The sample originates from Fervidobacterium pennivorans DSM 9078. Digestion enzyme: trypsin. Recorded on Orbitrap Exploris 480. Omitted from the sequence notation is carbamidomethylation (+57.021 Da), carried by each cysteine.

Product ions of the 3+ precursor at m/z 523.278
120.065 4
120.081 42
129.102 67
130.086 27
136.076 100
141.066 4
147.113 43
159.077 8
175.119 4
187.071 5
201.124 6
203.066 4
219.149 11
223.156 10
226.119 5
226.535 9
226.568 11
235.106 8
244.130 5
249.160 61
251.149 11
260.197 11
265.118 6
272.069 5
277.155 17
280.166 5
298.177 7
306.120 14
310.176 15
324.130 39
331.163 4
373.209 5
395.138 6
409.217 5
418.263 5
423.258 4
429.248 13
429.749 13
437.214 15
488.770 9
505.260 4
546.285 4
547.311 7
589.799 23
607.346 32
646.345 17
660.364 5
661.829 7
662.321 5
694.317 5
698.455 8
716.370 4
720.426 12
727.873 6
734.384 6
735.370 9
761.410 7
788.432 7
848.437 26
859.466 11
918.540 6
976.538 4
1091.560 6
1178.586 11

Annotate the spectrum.
y1 +K	147.113
y2 +L	260.197
y4 +SA	418.263
y5 +E	547.311
y7 +DV	761.410
y8 +S	848.437
y9 +K	976.538
y9++	488.770
y10 +D	1091.560
y10++	546.285
y11 +S	1178.586
y11++	589.799
y12++ +I	646.345
y13++ +Y	727.873
b2 +LY	277.155
y1-H2O	129.102
y1-NH3	130.086
y4-NH3++	201.124
a2	249.160
int(SA-H2O)	141.066
int(SA)	159.077
int(SD)	203.066
int(DK)	244.130
int(SDK)	331.163
imm. Y	136.076

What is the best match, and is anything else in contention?
#1 LYISDKSDVESALK	0.99